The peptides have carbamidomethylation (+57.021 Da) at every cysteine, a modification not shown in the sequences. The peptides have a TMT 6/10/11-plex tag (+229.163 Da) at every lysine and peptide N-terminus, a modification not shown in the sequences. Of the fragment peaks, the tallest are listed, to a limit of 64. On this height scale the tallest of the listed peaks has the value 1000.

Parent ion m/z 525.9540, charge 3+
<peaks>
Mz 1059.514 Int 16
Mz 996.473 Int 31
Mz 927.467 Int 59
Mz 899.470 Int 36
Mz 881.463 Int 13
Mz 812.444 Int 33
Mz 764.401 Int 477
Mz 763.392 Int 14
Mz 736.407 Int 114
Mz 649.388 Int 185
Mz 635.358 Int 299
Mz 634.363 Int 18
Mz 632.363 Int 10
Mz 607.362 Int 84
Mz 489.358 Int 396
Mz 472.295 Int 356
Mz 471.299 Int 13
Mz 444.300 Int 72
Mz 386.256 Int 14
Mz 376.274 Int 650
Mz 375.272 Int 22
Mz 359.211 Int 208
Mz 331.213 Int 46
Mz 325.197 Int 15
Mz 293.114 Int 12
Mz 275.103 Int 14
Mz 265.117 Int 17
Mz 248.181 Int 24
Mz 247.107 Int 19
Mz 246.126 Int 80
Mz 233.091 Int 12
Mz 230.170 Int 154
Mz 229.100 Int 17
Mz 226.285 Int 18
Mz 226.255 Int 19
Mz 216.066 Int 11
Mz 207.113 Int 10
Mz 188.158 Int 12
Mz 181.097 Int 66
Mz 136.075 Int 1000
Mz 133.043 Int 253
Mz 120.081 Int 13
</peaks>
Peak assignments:
376.27 → y1 +K
489.36 → y2 +I
649.39 → y3 +C
325.20 → y3 2+
812.44 → y4 +Y
359.21 → b1 +E
472.30 → b2 +L
635.36 → b3 +Y
764.40 → b4 +E
927.47 → b5 +Y
632.36 → y3-NH3
331.21 → a1
444.30 → a2
607.36 → a3
736.41 → a4
899.47 → a5
265.12 → int. YE-CO
275.10 → int. YE-H2O
293.11 → int. YE
133.04 → imm(C(cam))
136.08 → imm(Y)
230.17 → tag ion
Top hit: ELYEYCIK [secure, 99%]
Modified residues: only the fixed ones; Molecular formula: C67[13C]8H116N12[15N]2O20S; Mass error: -1.2 ppm; Share of listed intensity explained: 91%; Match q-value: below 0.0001; Protein match: Protein BUD31 homolog (BUD31, P41223); Protein's organism: Homo sapiens; Neutral mass: 1574.840 Da

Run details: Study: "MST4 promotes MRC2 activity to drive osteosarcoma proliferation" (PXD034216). The sample under study is from Homo sapiens. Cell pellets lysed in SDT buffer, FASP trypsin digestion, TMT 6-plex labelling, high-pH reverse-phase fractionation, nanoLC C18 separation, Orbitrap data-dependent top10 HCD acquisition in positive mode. Experimental condition: strain: SaOS-2; material: osteosarcoma cells; tmt mix: MST4 overexpression and empty vector control, three replicates each. Digestion: trypsin. The instrument was Orbitrap Fusion, and the fragmentation method was HCD.